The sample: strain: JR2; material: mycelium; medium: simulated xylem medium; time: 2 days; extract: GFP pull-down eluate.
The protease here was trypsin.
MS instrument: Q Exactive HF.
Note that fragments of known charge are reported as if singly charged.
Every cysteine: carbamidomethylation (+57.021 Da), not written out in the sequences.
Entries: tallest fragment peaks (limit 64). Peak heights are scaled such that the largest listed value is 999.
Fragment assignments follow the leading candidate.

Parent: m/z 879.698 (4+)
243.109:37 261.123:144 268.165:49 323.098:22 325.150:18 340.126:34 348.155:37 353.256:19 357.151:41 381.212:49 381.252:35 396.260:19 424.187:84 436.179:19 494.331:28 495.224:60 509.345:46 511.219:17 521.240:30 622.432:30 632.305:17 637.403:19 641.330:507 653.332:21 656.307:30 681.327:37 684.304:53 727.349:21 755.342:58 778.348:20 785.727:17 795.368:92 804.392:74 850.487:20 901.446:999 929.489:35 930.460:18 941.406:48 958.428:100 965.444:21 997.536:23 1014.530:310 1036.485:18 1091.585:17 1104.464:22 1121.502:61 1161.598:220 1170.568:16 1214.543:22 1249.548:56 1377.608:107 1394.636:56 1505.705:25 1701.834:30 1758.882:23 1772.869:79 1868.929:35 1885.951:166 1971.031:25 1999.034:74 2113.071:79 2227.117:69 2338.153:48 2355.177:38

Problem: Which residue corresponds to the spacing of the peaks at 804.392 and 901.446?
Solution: The match is proline (P): gap 97.054, residue mass 97.053.

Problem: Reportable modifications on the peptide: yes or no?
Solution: No, none to report.

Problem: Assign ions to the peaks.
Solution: y3 at 381.212, y5 at 641.330, y6 at 804.392, y7 at 901.446, y8 at 1014.530, y9 at 1161.598, b2 at 261.123, b3 at 348.155, b4 at 511.219, b6 at 681.327, b7 at 795.368, b8 at 958.428, b9 at 1121.502, b10 at 1249.548, b11 at 1377.608, b12 at 1505.705, b14 at 1701.834, b15 at 1772.869, b16 at 1885.951, b17 at 1999.034, b18 at 2113.071, b19 at 2227.117, b20 at 2355.177, b7-NH3 at 778.348, b8-NH3 at 941.406, b9-NH3 at 1104.464, b16-NH3 at 1868.929, b20-NH3 at 2338.153, a6 at 653.332, a17 at 1971.031, int NQ at 243.109, int PVA at 268.165, int NNQ at 357.151, int PVAL at 381.252, int KPVA at 396.260, int YPY at 424.187, int PVALI at 494.331, int PYYA at 495.224, int PYPY at 521.240, int PSYGLN at 632.305, int PYPYY at 684.304, int PYPYYA at 755.342

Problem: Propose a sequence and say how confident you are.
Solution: YPSYGLNYYQQKPVALINNQFLPYPYYAK
Conf.: 98%
Next best: none in contention

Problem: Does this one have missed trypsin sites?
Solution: No missed sites.

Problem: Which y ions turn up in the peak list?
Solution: y3, y5, y6, y7, y8 and y9.

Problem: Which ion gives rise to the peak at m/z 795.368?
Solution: The annotation at m/z 795.368 is b7, which stands for the first 7 residues (YPSYGLN), charge 1+.